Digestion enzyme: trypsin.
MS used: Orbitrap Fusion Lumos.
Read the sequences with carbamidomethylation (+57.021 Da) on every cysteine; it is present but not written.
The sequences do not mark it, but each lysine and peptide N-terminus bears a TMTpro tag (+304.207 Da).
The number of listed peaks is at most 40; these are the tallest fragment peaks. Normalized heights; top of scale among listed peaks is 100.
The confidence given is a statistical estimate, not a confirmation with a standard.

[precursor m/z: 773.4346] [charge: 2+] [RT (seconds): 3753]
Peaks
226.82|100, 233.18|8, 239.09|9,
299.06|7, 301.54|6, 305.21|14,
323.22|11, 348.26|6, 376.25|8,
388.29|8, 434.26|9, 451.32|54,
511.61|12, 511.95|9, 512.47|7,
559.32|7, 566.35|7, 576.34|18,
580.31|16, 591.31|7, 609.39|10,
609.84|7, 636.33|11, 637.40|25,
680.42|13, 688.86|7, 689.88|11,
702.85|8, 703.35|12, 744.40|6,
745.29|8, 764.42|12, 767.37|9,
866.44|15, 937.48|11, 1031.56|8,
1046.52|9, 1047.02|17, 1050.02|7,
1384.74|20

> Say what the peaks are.
y1+ = 451.32, y3+ = 609.39, y4+ = 680.42, b1+ = 376.25, b3+ = 636.33, b4+ = 767.37, b5+ = 866.44, b6+ = 937.48, a1+ = 348.26, p-H2O++ = 764.42, intact tag = 305.21

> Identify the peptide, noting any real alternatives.
AMEMVAASK (near certain, 99%)

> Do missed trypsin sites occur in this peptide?
None.

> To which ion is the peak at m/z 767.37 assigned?
m/z 767.37 is assigned as b4+, that is, the first 4 residues (AMEM), charge 1+.

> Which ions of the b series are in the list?
b1, b3, b4, b5 and b6.